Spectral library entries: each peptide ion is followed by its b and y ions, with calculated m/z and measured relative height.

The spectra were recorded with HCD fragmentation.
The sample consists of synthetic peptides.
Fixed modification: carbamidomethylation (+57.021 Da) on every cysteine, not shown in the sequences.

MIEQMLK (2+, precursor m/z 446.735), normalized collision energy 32
147.11 = 21 (y1+); 245.13 = 18 (b2+); 260.20 = 24 (y2+)
374.17 = 3 (b3+); 391.24 = 26 (y3+); 502.23 = 12 (b4+)
519.30 = 16 (y4+); 648.34 = 100 (y5+); 761.42 = 50 (y6+)

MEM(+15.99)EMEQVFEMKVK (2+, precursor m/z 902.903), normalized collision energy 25
147.11 = 27 (y1+); 246.18 = 33 (y2+); 261.09 = 29 (b2+)
374.28 = 50 (y3+); 408.13 = 46 (b3+); 505.32 = 42 (y4+)
537.17 = 60 (b4+); 634.36 = 36 (y5+); 668.21 = 35 (b5+)
772.86 = 100 (y12++); 781.43 = 82 (y6+); 797.25 = 18 (b6+)
837.38 = 24 (y13++); 880.50 = 38 (y7+); 925.31 = 31 (b7+)
1008.55 = 60 (y8+); 1024.38 = 34 (b8+); 1137.60 = 77 (y9+)
1171.45 = 20 (b9+); 1268.64 = 45 (y10+); 1397.68 = 35 (y11+)
1544.72 = 19 (y12+)

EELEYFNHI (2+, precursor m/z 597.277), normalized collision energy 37
132.10 = 2 (y1+); 259.09 = 47 (b2+); 265.64 = 2 (y4++)
269.16 = 100 (y2+); 372.18 = 5 (b3+); 383.20 = 38 (y3+)
530.27 = 25 (y4+); 664.28 = 3 (b5+); 693.34 = 27 (y5+)
822.38 = 14 (y6+); 935.46 = 7 (y7+)

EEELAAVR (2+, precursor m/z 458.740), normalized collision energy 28
175.12 = 19 (y1+); 208.63 = 1 (y4++); 259.09 = 11 (b2+)
265.18 = 3 (y5++); 274.19 = 20 (y2+); 345.22 = 52 (y3+)
388.14 = 5 (b3+); 416.26 = 100 (y4+); 529.35 = 39 (y5+)
658.39 = 41 (y6+); 787.43 = 3 (y7+)

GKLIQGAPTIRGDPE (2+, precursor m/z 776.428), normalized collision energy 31
148.06 = 5 (y1+); 186.12 = 54 (b2+); 245.11 = 45 (y2+)
299.21 = 52 (b3+); 412.29 = 43 (b4+); 540.35 = 16 (b5+)
568.35 = 5 (b11++); 573.26 = 8 (y5+); 597.37 = 3 (b6+)
654.38 = 66 (b13++); 668.41 = 19 (b7+); 787.39 = 3 (y7+)
884.45 = 83 (y8+); 955.48 = 18 (y9+); 1012.51 = 100 (y10+)
1140.56 = 77 (y11+); 1253.65 = 44 (y12+); 1307.74 = 15 (b13+)
1366.73 = 16 (y13+)

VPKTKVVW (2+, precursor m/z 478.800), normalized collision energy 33
197.13 = 7 (b2+); 205.10 = 35 (y1+); 277.69 = 2 (b5++)
304.17 = 11 (y2+); 325.22 = 3 (b3+); 327.22 = 17 (b6++)
376.76 = 2 (b7++); 380.74 = 5 (y6++); 426.27 = 2 (b4+)
429.27 = 100 (y7++); 531.33 = 3 (y4+); 554.37 = 15 (b5+)
632.38 = 22 (y5+); 653.43 = 44 (b6+); 752.50 = 11 (b7+)
760.47 = 23 (y6+); 857.52 = 17 (y7+)

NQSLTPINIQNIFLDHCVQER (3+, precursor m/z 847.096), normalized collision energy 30
175.12 = 19 (y1+); 243.11 = 63 (b2+); 330.14 = 16 (b3+)
432.22 = 9 (y3+); 531.29 = 5 (y4+); 544.27 = 4 (b5+)
602.28 = 4 (y9++); 691.32 = 13 (y5+); 779.88 = 5 (y12++)
828.38 = 37 (y6+); 893.44 = 24 (y14++); 943.41 = 20 (y7+)
949.98 = 6 (y15++); 998.51 = 100 (y16++); 1049.03 = 49 (y17++)
1056.49 = 15 (y8+); 1105.57 = 12 (y18++); 1149.09 = 16 (y19++)
1203.56 = 47 (y9+); 1316.64 = 11 (y10+); 1430.68 = 18 (y11+)
1558.74 = 16 (y12+)

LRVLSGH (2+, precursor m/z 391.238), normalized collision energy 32
156.08 = 100 (y1+); 213.10 = 17 (y2+); 270.19 = 13 (b2+)
300.13 = 10 (y3+); 334.70 = 16 (y6++); 369.26 = 5 (b3+)
413.21 = 7 (y4+); 482.34 = 5 (b4+); 512.28 = 7 (y5+)
569.38 = 8 (b5+); 626.40 = 63 (b6+); 668.38 = 6 (y6+)

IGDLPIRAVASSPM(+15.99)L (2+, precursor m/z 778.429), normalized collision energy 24
279.14 = 4 (y2+); 286.14 = 11 (b3+); 376.19 = 100 (y3+)
399.22 = 6 (b4+); 463.22 = 18 (y4+); 550.25 = 6 (y5+)
579.32 = 3 (y11++); 621.29 = 7 (y6+); 635.86 = 1 (y12++)
639.36 = 1 (b13++); 712.88 = 7 (b14++); 765.46 = 1 (b7+)
836.50 = 2 (b8+); 935.57 = 10 (b9+); 947.50 = 1 (y9+)
1006.60 = 15 (b10+); 1093.64 = 11 (b11+); 1157.63 = 8 (y11+)
1180.67 = 34 (b12+)

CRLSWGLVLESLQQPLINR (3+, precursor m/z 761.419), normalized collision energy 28
175.12 = 6 (y1+); 289.16 = 27 (y2+); 306.70 = 9 (y5++)
370.72 = 1 (y6++); 402.25 = 10 (y3+); 430.22 = 2 (b3+)
434.75 = 3 (y7++); 437.22 = 10 (b7++); 486.76 = 24 (b8++)
491.30 = 1 (y8++); 515.33 = 4 (y4+); 517.26 = 3 (b4+)
534.81 = 2 (y9++); 543.30 = 16 (b9++); 599.33 = 2 (y10++)
607.82 = 12 (b10++); 612.38 = 100 (y5+); 651.34 = 11 (b11++)
655.88 = 2 (y11++); 703.33 = 4 (b5+); 707.88 = 1 (b12++)
740.44 = 44 (y6+); 760.36 = 7 (b6+); 771.91 = 3 (b13++)
835.94 = 8 (b14++); 868.50 = 54 (y7+); 873.44 = 34 (b7+)
941.01 = 1 (b16++); 972.51 = 49 (b8+); 981.58 = 11 (y8+)
997.55 = 1 (b17++); 1068.62 = 22 (y9+); 1085.59 = 13 (b9+)
1197.66 = 14 (y10+); 1214.64 = 11 (b10+); 1301.67 = 6 (b11+)
1310.74 = 7 (y11+); 1414.75 = 6 (b12+); 1542.81 = 3 (b13+)
1670.87 = 2 (b14+)

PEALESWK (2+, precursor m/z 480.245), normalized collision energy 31
147.11 = 38 (y1+); 227.10 = 51 (b2+); 298.14 = 28 (b3+)
333.19 = 19 (y2+); 411.22 = 5 (b4+); 420.22 = 27 (y3+)
540.27 = 10 (b5+); 549.27 = 17 (y4+); 627.30 = 7 (b6+)
662.35 = 21 (y5+); 733.39 = 100 (y6+); 862.43 = 74 (y7+)